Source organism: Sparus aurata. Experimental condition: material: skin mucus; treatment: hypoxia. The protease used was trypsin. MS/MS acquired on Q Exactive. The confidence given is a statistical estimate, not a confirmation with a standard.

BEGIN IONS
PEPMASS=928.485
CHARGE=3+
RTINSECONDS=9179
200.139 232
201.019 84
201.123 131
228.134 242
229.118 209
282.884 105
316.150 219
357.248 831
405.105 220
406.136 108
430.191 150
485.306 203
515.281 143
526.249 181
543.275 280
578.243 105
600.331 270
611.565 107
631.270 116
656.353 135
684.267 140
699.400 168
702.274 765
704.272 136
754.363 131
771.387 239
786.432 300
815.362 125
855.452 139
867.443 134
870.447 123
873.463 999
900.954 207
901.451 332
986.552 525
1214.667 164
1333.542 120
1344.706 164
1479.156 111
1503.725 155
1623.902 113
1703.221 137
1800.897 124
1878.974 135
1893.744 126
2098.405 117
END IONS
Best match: NLSDLIDLVPSLC(cam)EDLLSSVDQPLK - 0.99
Modified residues: carbamidomethylation on C13
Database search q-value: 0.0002
Labelled peaks: a2 at 200.139; internal-LS at 201.123; b2 at 228.134; internal-DL at 229.118; internal-LSD at 316.150; y3 at 357.248; internal-C(cam)ED at 405.105; b4 at 430.191; y4 at 485.306; a5 at 515.281; b5-NH3 at 526.249; b5 at 543.275; y5 at 600.331; b6 at 656.353; y6 at 699.400; internal-PSLC(cam)ED at 702.274; b7-NH3 at 754.363; b7 at 771.387; y7 at 786.432; y8-H2O at 855.452; b8-NH3 at 867.443; y8 at 873.463; y16²⁺ at 900.954; y16²⁺ isotope at 901.451; y9 at 986.552; y11 at 1214.667; y13 at 1503.725; y16 at 1800.897